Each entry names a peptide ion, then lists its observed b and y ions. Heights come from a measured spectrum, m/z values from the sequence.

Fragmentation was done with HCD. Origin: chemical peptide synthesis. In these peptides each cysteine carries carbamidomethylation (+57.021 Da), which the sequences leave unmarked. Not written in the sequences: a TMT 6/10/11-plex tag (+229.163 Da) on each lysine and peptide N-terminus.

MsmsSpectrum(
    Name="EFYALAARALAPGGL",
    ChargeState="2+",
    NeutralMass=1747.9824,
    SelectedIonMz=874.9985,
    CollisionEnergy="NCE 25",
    mz=[1406.799, 1390.784, 1335.762, 1243.716, 1151.641, 1080.652, 1009.615, 995.540, 924.503, 896.531, 853.466, 825.494, 809.451, 780.940, 754.457, 752.430, 740.382, 703.903, 695.896, 669.345, 668.385, 611.843, 598.356, 576.324, 506.281, 414.235, 359.213, 343.198, 246.145],
    intensity=[270, 130, 90, 80, 20, 110, 90, 30, 90, 140, 160, 110, 140, 80, 50, 70, 150, 609, 20, 150, 160, 30, 20, 70, 190, 270, 320, 999, 20],
    ion=["b11", "y14", "b10", "y13", "b8", "y12", "y11", "b7", "b6", "y10", "b5", "y9", "b14^2", "b13^2", "y8", "b12^2", "b4", "b11^2", "y14^2", "b3", "b10^2", "b9^2", "y7", "b8^2", "b2", "y5", "b1", "y4", "y3"]
)

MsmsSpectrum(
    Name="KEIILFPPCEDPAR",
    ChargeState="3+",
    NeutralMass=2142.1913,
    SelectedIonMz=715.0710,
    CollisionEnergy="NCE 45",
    mz=[1314.651, 1201.567, 1088.483, 1055.723, 942.639, 941.415, 844.362, 829.555, 747.309, 716.471, 601.899, 587.428, 587.278, 528.365, 471.823, 471.211, 458.236, 422.685, 415.281, 358.739, 343.209, 294.218, 246.156, 175.119],
    intensity=[10, 20, 30, 40, 130, 110, 120, 190, 60, 220, 30, 100, 30, 150, 360, 20, 30, 40, 619, 839, 999, 60, 20, 450],
    ion=["y11", "y10", "y9", "b5", "b4", "y8", "y7", "b3", "y6", "b2", "b6^2", "b1", "y5", "b5^2", "b4^2", "y8^2", "y4", "y7^2", "b3^2", "b2^2", "y3", "b1^2", "y2", "y1"]
)

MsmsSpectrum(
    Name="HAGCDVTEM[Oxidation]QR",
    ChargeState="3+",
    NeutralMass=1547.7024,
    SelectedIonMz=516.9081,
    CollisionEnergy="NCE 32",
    mz=[894.399, 869.414, 779.372, 770.345, 680.303, 655.318, 579.255, 495.288, 485.734, 450.213, 438.266, 435.210, 385.676, 367.229, 340.655, 328.163, 303.178, 248.147, 219.637, 184.118, 175.119],
    intensity=[50, 30, 60, 180, 360, 40, 130, 90, 30, 70, 60, 80, 999, 120, 40, 100, 30, 70, 30, 10, 30],
    ion=["y7", "b6", "y6", "b5", "y5", "b4", "y4", "b3", "b7^2", "y3", "b2", "b6^2", "b5^2", "b1", "y5^2", "b4^2", "y2", "b3^2", "b2^2", "b1^2", "y1"]
)

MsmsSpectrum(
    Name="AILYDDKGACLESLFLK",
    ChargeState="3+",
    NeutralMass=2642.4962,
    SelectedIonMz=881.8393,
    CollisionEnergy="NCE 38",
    mz=[1366.760, 1309.739, 1238.702, 1172.155, 1134.621, 1115.613, 1078.079, 1059.071, 1004.545, 977.540, 965.587, 948.003, 920.493, 920.026, 904.487, 862.513, 839.966, 836.544, 805.466, 783.424, 749.512, 703.408, 690.439, 667.890, 639.379, 636.428, 527.375, 489.360, 414.291, 376.276, 301.207],
    intensity=[71, 18, 89, 89, 54, 161, 107, 125, 161, 89, 161, 285, 606, 303, 339, 624, 107, 321, 428, 303, 161, 214, 161, 143, 178, 500, 518, 518, 839, 981, 999],
    ion=["y10", "y9", "y8", "y16^2", "b16^2", "y15^2", "b15^2", "y14^2", "b14^2", "y13^2", "y6", "b13^2", "b6", "y12^2", "b12^2", "y11^2", "b11^2", "y5", "b5", "b10^2", "y4", "b9^2", "b4", "b8^2", "b7^2", "y3", "b3", "y2", "b2", "y1", "b1"]
)

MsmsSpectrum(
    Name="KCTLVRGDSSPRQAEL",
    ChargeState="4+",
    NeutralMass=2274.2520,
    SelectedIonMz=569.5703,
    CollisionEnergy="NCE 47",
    mz=[1059.506, 1002.485, 887.458, 844.923, 830.466, 800.426, 781.940, 764.908, 738.424, 715.393, 714.384, 713.394, 694.908, 616.341, 608.307, 606.014, 587.428, 553.980, 530.833, 521.629, 492.618, 481.299, 463.608, 425.265, 424.757, 406.258, 374.233, 294.218, 132.102],
    intensity=[160, 40, 420, 40, 80, 90, 70, 50, 50, 50, 130, 270, 110, 250, 60, 180, 60, 130, 360, 310, 110, 789, 719, 430, 999, 50, 300, 230, 390],
    ion=["y10", "y9", "y8", "y15^2", "b11^2", "y7", "b10^2", "y14^2", "b9^2", "b15^3", "y13^2", "y6", "b8^2", "y5", "y11^2", "b12^3", "b1", "b11^3", "b5^2", "b10^3", "b9^3", "b4^2", "b8^3", "b7^3", "b3^2", "b6^3", "b2^2", "b1^2", "y1"]
)